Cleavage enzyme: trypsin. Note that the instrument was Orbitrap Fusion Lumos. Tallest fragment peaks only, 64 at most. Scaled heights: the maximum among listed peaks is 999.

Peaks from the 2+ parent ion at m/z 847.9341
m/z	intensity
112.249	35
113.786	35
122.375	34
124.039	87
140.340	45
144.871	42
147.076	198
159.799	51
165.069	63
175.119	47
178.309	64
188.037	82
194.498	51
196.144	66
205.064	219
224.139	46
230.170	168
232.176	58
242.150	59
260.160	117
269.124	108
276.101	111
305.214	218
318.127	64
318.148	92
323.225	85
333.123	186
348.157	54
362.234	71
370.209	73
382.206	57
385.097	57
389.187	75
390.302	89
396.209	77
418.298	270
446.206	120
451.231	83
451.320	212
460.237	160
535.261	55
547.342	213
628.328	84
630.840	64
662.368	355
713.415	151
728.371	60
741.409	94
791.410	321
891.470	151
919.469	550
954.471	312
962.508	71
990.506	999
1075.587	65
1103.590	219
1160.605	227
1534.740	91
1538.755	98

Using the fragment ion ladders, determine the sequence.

Precursor: m/z 847.9341; charge: 2+; neutral mass: 1693.854 Da.

Starting from a proton (1.007), the b series reads from the N-terminus:
b1 418.298: +417.291 = L/I with the terminal +304.21
b2 547.342: +129.044 = E
b3 662.368: +115.026 = D
b4 791.410: +129.042 = E
b5 919.469: +128.059 = Q
b6 990.506: +71.037 = A
b7 1103.590: +113.084 = L/I
b8 1160.605: +57.015 = G
Last b ion to whole peptide (MH+, less water): 516.25 = unidentified residues

These singly charged ions give only part of the sequence: (tmtpro)-LEDEQALG[516.25]. Mass does not tell L from I, so L stands for either.

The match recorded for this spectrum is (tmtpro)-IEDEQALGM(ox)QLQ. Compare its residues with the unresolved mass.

M(ox)QLQ weighs 516.237, for the gap of 516.25.
The peptide's calculated mass is 1693.852 Da.

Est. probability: 0.99
Explained peaks: 990.506 is b6 | 919.469 is b5 | 662.368 is b3 | 791.410 is b4 | 418.298 is b1 | 1160.605 is b8 | 205.064 is int(GM(ox)) | 1103.590 is b7 | 305.214 is whole tag | 547.342 is b2 | 147.076 is y1 | 333.123 is int(GM(ox)Q) | 891.470 is a5 | 446.206 is int(LGM(ox)Q) | 260.160 is y2 | 276.101 is int(M(ox)Q) | 318.148 is int(LGM(ox)) | 390.302 is a1 | 389.187 is int(M(ox)QL) | 370.209 is y3-H2O | 962.508 is a6 | 242.150 is y2-H2O